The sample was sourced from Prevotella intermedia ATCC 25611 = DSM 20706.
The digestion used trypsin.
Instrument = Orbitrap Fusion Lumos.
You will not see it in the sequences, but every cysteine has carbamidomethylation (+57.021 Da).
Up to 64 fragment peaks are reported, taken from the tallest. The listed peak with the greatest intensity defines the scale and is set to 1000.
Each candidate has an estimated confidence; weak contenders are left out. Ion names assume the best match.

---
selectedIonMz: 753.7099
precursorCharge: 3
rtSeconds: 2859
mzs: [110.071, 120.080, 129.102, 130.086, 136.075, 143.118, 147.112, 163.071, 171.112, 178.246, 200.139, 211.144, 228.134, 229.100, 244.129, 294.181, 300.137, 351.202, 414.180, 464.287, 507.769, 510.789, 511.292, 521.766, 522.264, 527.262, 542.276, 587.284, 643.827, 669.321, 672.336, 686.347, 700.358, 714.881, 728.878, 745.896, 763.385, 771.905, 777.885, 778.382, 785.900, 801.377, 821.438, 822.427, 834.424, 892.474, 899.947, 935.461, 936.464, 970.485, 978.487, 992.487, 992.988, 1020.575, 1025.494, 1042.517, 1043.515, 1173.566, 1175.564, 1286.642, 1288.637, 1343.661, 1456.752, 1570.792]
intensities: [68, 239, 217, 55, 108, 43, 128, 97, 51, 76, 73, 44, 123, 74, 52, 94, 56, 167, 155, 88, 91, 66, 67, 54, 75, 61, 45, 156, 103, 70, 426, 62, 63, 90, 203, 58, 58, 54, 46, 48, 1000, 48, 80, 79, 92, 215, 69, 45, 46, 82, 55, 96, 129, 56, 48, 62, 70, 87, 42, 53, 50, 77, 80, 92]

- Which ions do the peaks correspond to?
  785.90 is b13++, 672.34 is b11++, 120.08 is imm(F), 728.88 is b12++, 587.28 is b9++, 414.18 is int(NPMA), 992.99 is b17++ M+1, 228.13 is int(IN), 136.08 is imm(Y), 643.83 is b10++, 163.07 is y2, 992.49 is b17++, 1570.79 is b13, 834.42 is b14++, 1173.57 is b9, 1456.75 is b12, 1343.66 is b11, 229.10 is int(PM), 200.14 is int(IN-CO), 669.32 is b5, 1043.52 is b8 M+1, 899.95 is b15++, 110.07 is imm(H), 1042.52 is b8, 527.26 is int(PMANL), 300.14 is int(PMA), 521.77 is b8++, 1286.64 is b10, 171.11 is int(LG), 1025.49 is b8-NH3, 935.46 is b16++, 143.12 is int(LG-CO)

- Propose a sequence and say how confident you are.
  {"FNNHRPYLMLGINPMANLSG": "99%"}

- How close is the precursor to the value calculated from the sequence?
  The calculated m/z is 753.7102, so the error is -0.4 ppm.

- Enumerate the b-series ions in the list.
  b5, b8, b9, b10, b11, b12, b13, b14, b15, b16 and b17.